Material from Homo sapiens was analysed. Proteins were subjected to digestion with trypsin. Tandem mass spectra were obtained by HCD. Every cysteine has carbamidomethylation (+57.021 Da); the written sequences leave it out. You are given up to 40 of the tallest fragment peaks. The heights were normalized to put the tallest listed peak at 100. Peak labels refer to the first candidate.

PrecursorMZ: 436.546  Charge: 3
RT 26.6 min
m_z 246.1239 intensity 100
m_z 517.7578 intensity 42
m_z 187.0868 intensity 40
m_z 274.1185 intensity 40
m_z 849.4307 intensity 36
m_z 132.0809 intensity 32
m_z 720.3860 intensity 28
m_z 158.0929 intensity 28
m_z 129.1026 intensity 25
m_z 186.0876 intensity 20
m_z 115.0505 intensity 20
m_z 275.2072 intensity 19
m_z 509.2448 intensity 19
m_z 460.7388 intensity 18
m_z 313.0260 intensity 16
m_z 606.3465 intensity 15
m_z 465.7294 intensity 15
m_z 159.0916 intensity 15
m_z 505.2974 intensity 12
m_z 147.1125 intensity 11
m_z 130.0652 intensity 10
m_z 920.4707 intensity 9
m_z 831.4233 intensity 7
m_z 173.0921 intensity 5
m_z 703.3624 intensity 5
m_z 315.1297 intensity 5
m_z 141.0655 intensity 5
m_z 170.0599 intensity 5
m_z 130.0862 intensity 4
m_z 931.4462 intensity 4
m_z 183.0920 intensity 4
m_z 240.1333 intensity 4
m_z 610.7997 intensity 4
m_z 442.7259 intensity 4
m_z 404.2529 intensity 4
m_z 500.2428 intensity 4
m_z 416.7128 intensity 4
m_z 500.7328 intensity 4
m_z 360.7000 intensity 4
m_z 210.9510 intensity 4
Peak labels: 147.1125 = y1+ +K, 275.2072 = y2+ +K, 404.2529 = y3+ +E, 505.2974 = y4+ +T, 606.3465 = y5+ +T, 720.3860 = y6+ +N, 360.7000 = y6++, 849.4307 = y7+ +E, 920.4707 = y8+ +A, 460.7388 = y8++, 517.7578 = y9++ +N, 610.7997 = y10++ +W, 274.1185 = b2+ +SW, 129.1026 = y1-H2O+, 130.0862 = y1-NH3+, 703.3624 = y6-NH3+, 831.4233 = y7-H2O+, 509.2448 = y9-NH3++, 246.1239 = a2+, 158.0929 = internal NA-CO, 186.0876 = internal NA, 315.1297 = internal NAE, 159.0916 = imm. W
Top hit: SWNAENTTEKK
Conf.: 99%
Modifications: none; Protein match: Fanconi anemia group M protein (FANCM, Q8IYD8); Position in protein: 463-473